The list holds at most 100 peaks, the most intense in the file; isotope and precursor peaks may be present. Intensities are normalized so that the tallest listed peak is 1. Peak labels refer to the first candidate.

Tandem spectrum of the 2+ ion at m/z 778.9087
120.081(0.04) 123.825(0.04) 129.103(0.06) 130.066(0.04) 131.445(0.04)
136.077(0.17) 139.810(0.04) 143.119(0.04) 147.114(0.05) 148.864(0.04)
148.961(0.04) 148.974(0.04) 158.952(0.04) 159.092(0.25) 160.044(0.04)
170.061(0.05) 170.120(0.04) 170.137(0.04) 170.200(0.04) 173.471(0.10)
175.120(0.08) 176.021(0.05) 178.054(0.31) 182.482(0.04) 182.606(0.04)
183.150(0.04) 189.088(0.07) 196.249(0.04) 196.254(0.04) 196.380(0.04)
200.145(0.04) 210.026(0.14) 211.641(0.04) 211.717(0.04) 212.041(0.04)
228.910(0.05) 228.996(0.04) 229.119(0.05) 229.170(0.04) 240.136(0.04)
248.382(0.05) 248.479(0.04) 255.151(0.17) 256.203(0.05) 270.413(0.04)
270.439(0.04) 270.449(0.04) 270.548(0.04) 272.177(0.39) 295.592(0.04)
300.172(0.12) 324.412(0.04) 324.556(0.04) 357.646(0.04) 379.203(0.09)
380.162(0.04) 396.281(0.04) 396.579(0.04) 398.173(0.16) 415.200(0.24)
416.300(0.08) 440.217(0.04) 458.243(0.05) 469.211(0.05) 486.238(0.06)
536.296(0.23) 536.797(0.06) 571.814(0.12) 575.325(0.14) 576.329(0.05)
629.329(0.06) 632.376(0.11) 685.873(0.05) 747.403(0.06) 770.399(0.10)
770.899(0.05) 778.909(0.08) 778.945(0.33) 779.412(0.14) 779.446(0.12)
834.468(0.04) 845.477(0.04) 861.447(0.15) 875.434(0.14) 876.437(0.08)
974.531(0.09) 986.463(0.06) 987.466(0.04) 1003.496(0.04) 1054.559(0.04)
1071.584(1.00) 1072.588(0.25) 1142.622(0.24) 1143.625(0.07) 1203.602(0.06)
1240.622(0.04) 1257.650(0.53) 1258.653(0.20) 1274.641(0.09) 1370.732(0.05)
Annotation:
175.120: y1+ +R
416.300: y3+ +LK
632.376: y5+ +TD
747.403: y6+ +D
861.447: y7+ +N
974.531: y8+ +L
1071.584: y9+ +P
536.296: y9++
1142.622: y10+ +A
571.814: y10++
1257.650: y11+ +D
629.329: y11++
1370.732: y12+ +L
685.873: y12++
300.172: b2+ +WL
415.200: b3+ +D
486.238: b4+ +A
1054.559: y9-NH3+
1240.622: y11-NH3+
272.177: a2+
458.243: a4+
770.399: parent-NH3++
778.909: parent++
229.119: internal-LD
440.217: internal-PLND
159.092: imm W
536.797: y9++ isotope
770.899: parent-NH3++ isotope
779.412: parent++ isotope
1072.588: y9+ isotope
1143.625: y10+ isotope
1258.653: y11+ isotope
Top candidate: WLDAPLNDTDLKR 0.99
Mods: none; Elemental formula: C69H109N19O22; Calculated monoisotopic mass: 1555.7995 Da; Precursor error: +2.2 ppm; Intensity explained: 54%; Bond coverage: 10 of 12; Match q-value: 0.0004; Source protein: Peptide chain release factor 3 (pfrC, Q1Q7N1); Position in protein: 490-502; Species: Kuenenia stuttgartiensis; Neutral mass: 1555.803 Da

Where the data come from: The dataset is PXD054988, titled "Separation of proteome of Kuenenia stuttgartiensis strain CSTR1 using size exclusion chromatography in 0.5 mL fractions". Sample origin: Candidatus Kuenenia stuttgartensis. Experimental condition: run type: fraction series; strain: CSTR1; material: cell extract; extract: size exclusion fraction F18 (0.5 mL); fraction: F18. enzyme=trypsin. Fragmentation by HCD; spectra measured on Orbitrap Fusion.